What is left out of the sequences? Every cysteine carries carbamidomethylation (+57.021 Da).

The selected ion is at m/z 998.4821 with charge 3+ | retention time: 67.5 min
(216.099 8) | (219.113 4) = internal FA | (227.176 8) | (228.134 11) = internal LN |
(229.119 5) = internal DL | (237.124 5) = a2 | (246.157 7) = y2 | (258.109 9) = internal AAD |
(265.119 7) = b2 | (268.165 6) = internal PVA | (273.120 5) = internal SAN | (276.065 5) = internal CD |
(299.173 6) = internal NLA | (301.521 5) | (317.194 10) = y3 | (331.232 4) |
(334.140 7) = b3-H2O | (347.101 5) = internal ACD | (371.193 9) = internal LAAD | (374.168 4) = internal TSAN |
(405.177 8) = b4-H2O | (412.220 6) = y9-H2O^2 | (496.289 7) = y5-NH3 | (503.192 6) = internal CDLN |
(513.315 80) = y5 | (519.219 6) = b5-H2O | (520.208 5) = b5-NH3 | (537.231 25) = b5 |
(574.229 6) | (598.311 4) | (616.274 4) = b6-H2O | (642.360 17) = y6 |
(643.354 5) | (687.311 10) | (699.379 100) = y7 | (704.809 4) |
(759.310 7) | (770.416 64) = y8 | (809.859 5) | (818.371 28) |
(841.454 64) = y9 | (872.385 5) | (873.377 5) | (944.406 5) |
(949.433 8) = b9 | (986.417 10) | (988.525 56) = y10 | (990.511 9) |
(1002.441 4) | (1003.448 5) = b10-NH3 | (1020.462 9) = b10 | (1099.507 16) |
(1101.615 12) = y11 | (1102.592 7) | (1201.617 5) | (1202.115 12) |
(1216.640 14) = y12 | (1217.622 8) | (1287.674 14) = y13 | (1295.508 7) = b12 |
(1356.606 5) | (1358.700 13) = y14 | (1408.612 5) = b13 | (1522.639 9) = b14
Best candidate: YTSANPDSLACDLNLAADLFAAGEPVAAR
Certainty: 0.99
Runners-up: -
Modifications: only the fixed ones; Molecular formula: C129H201N35O45S; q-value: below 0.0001; Species: Streptomyces peucetius

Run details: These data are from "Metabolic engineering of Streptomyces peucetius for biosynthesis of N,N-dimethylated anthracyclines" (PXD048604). Source organism: Streptomyces peucetius subsp. caesius. Proteolytic enzyme: trypsin. Run on Q Exactive HF, fragmented with HCD.